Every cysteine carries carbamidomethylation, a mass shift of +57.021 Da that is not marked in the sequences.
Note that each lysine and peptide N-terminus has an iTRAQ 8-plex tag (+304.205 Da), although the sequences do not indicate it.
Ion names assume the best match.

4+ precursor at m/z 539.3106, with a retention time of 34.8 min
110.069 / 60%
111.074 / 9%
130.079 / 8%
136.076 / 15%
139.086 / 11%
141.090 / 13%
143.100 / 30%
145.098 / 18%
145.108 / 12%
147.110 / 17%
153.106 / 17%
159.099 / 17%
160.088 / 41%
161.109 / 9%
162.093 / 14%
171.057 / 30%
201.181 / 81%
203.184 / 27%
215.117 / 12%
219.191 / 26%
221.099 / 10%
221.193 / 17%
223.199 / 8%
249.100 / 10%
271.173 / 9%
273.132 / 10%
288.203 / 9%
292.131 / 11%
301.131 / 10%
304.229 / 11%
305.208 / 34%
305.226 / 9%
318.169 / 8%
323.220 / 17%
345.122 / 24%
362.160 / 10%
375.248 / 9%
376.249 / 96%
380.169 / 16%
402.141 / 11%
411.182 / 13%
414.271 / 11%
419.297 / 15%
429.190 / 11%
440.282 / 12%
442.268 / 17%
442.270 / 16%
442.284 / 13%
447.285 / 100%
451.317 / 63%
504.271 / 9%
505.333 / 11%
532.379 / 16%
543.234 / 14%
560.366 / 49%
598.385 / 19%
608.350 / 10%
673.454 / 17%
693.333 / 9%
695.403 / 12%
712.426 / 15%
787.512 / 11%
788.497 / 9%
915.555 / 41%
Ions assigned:
447.285  b2
376.249  b1
451.317  y1
110.069  H immonium
560.366  b3
915.555  b6
598.385  y2
673.454  b4
532.379  a3
380.169  internal NQH
136.076  Y immonium
712.426  y3
543.234  internal NQHY
695.403  y3-NH3
292.131  internal YQ
429.190  internal QHY
273.132  internal HY-CO
301.131  internal HY
Best match: AALLNQHYQVNFK, almost certain, 99%
Molecular formula: C85[13C]14H156N26[15N]2O25; Precursor error: -3.4 ppm; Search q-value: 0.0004; Species: Mus musculus; Observed mass: 2153.213 Da

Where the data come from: Origin (species): Mus musculus. Conditions of this sample: material: cultured fibroblast cells; time: 24 h treatment; medium: DMEM with 10% fetal bovine serum; mixed in run: normal NIH-3T3 and Ras-transformed NIH-3T3 cells treated with vehicle (DMSO), geldanamycin, PU-H71 or pochoxime A. The digestion used trypsin. What were the spectra measured on? TripleTOF 5600.